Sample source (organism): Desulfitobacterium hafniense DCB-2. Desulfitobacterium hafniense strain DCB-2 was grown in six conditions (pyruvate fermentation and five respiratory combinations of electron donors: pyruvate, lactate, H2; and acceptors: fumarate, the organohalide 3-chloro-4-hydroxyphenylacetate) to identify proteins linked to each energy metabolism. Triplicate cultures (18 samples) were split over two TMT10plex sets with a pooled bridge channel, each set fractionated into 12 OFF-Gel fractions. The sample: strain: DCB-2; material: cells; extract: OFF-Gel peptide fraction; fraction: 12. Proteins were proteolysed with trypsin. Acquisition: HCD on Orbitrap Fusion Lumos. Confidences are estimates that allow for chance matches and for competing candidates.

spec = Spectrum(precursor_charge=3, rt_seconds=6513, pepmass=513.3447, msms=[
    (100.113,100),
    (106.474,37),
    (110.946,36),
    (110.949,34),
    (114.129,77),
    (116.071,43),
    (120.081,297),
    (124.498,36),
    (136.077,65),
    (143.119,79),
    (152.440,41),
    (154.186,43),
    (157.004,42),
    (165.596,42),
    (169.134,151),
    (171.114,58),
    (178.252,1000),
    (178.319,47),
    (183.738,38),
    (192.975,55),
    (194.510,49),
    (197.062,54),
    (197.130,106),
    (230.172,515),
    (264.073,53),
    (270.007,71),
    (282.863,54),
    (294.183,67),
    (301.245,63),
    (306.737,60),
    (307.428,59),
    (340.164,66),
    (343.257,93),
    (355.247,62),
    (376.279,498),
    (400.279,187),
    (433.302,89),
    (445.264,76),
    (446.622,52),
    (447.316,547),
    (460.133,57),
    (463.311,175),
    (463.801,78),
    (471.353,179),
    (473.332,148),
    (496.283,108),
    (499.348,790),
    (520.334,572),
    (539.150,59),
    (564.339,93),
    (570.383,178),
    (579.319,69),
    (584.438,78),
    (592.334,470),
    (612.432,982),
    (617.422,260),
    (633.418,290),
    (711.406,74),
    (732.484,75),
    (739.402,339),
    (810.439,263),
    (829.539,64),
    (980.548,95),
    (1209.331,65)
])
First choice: [TMT6plex]-LGVIPPVLGSK[TMT6plex] [confident, 99%]
PTMs: a TMT 6/10/11-plex tag on the N-terminus and a TMT 6/10/11-plex tag on K11 | Molecular formula: C67[13C]8H130N14[15N]2O17 | Monoisotopic mass: 1537.0009 Da | Bonds covered: 10 of 10 | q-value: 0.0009 | Order not fixed by the main ion series: none
Fragment annotation: {"intact tag": 230.17, "int PPV": 294.18, "b1": 343.26, "y1": 376.28, "b2": 400.28, "y2": 463.31, "y7(2+)": 463.80, "a3": 471.35, "b3": 499.35, "y3": 520.33, "a4": 584.44, "b4": 612.43, "y4": 633.42, "y5": 732.48, "y6": 829.54}